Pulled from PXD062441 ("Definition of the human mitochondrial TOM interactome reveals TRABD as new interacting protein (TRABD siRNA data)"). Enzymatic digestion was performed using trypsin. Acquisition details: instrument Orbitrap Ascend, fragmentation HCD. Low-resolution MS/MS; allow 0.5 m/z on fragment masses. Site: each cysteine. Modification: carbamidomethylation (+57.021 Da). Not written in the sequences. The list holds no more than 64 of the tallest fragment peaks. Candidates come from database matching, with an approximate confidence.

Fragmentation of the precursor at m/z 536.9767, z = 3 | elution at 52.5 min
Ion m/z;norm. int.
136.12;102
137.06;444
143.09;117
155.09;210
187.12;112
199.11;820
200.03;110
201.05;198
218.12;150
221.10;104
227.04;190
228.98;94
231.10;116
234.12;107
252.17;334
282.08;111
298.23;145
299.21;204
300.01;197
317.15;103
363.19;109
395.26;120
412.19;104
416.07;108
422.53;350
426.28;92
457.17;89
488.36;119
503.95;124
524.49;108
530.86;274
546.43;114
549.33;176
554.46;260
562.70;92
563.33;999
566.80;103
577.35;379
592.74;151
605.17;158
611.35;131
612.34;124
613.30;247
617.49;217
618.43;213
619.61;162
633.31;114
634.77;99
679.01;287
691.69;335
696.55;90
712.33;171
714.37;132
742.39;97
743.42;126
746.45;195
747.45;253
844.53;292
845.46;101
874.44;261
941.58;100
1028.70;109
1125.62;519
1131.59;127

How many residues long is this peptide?
It contains 15 residues.

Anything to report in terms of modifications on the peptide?
Yes. On the peptide: a heavy SILAC label on K15.

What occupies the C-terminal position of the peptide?
K (lysine).

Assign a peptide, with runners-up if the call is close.
1. LISGLPSLNHPVEPK[+8.0142] | 99%

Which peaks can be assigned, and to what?
y1-H2O 137.06, y1 155.09, a2 199.11, y2-H2O 234.12, y2 252.17, y3-H2O 363.19, y10²⁺ 563.33, y5 577.35, y13²⁺ 691.69, y6 714.37, y8 941.58, y9 1028.70, y10 1125.62